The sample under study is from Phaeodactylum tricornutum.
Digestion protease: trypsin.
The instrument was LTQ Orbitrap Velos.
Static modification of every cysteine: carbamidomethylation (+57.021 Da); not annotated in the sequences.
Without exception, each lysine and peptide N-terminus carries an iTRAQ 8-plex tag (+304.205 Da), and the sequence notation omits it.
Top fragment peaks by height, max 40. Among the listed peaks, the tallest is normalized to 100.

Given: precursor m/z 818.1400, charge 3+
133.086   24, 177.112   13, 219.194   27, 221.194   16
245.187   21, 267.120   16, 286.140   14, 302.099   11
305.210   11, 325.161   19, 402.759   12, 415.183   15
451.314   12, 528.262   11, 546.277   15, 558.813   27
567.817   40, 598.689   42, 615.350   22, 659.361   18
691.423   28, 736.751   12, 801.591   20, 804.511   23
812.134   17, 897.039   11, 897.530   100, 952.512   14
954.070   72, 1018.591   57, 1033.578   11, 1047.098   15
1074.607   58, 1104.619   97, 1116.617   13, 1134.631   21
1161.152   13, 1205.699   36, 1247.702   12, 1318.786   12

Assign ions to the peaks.
y2 +LL 245.187, y5 +EGD 546.277, y6 +L 659.361, y8 +NK 1205.699, y9 +I 1318.786, b4 691.423, b5 +I 804.511, b7 +ND 1033.578, b8 +T 1134.631, b9 +I 1247.702, b11++ +NK 897.530, b12++ +L 954.070, b13++ +E 1018.591, b14++ +G 1047.098, b15++ +D 1104.619, b16++ +L 1161.152, y5-H2O 528.262, b8-H2O 1116.617, precursor-H2O+++ 812.134, internal GDL 286.140, internal EGD 302.099, internal LEGD 415.183, whole tag 305.210

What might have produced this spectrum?
ATTLINDTINKLEGDLL
Chance of being right: 0.99

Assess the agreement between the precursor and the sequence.
m/z (calc) = 818.1421; error = -2.6 ppm.